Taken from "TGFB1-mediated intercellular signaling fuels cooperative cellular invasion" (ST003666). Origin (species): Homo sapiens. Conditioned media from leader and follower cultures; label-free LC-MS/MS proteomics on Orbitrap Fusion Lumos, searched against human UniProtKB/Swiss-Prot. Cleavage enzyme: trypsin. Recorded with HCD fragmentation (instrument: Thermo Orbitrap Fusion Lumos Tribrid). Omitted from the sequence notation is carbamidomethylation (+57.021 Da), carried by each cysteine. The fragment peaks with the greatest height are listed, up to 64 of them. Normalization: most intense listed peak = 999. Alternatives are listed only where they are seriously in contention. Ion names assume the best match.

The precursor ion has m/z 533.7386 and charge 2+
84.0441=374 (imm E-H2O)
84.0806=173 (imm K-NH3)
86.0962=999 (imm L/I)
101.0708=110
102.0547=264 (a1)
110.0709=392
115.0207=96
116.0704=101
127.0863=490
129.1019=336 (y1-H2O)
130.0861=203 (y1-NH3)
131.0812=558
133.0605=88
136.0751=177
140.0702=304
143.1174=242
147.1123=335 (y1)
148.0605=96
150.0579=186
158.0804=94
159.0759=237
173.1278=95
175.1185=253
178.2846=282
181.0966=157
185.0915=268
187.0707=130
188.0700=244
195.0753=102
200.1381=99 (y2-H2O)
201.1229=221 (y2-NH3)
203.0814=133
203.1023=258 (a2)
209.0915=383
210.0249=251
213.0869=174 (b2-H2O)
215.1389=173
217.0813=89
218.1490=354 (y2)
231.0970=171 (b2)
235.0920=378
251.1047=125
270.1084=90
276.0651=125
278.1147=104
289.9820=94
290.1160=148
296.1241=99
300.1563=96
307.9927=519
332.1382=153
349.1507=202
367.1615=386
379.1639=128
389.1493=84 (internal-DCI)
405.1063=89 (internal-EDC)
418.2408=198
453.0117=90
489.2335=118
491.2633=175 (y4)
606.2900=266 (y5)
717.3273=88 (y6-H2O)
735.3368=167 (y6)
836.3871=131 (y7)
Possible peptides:
* ETTEDCIAK (prob. 0.99)
Modifications: only the fixed ones
Share of listed intensity explained: 36%
Backbone bonds with an ion: 6 of 8
Organism: Homo sapiens
Precursor neutral mass: 1065.463 Da
Peptide ends: one end was not made by the enzyme